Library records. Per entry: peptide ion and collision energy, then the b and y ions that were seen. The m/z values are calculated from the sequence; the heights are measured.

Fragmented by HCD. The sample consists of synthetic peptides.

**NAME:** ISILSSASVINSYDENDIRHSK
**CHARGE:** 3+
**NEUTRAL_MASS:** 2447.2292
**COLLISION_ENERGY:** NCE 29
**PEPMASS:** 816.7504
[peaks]
147.113 61 y1+,
201.123 356 b2+,
234.145 41 y2+,
314.207 263 b3+,
371.204 32 y3+,
427.292 41 b4+,
557.268 91 y9++,
640.389 86 y5+,
682.315 41 y11++,
739.337 70 y12++,
755.416 46 y6+,
795.879 162 y13++,
845.413 89 y14++,
869.459 34 y7+,
888.929 248 y15++,
924.448 190 y16++,
967.964 376 y17++,
998.501 81 y8+,
1011.480 999 y18++,
1068.022 402 y19++,
1113.528 54 y9+,
1124.564 78 y20++,
1168.080 93 y21++,
1276.592 30 y10+,
1363.624 40 y11+,
1477.667 82 y12+,
1590.751 35 y13+

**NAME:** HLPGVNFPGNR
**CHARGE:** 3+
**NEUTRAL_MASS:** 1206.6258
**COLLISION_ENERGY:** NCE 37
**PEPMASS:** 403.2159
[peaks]
175.119 349 y1+,
222.122 173 y4++,
251.150 746 b2+,
289.162 35 y2+,
346.183 412 y3+,
383.206 50 b7++,
405.224 319 b4+,
443.236 999 y4+,
504.293 112 b5+,
590.305 109 y5+,
618.336 94 b6+,
704.347 19 y6+

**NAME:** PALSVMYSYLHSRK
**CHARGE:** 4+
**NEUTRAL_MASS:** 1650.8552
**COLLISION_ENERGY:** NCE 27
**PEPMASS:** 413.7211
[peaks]
147.113 50 y1+,
169.097 126 b2+,
264.156 26 y4++,
282.181 178 b3+,
320.698 41 y5++,
351.854 34 y8+++,
369.213 204 b4+,
390.246 109 y3+,
402.230 120 y6++,
445.746 476 y7++,
468.282 148 b5+,
527.277 999 y8++,
592.798 245 y9++,
599.322 34 b6+,
640.389 112 y5+,
803.452 63 y6+,
890.484 49 y7+

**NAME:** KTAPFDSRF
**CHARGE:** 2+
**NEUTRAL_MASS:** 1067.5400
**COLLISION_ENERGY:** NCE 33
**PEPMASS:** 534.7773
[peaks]
166.086 26 y1+,
230.150 83 b2+,
301.187 117 b3+,
322.187 15 y2+,
336.161 8 y5++,
384.687 231 y6++,
409.219 652 y3+,
420.206 50 y7++,
452.238 25 b8++,
524.246 86 y4+,
660.335 88 b6+,
671.315 126 y5+,
768.367 999 y6+,
839.405 745 y7+,
940.452 775 y8+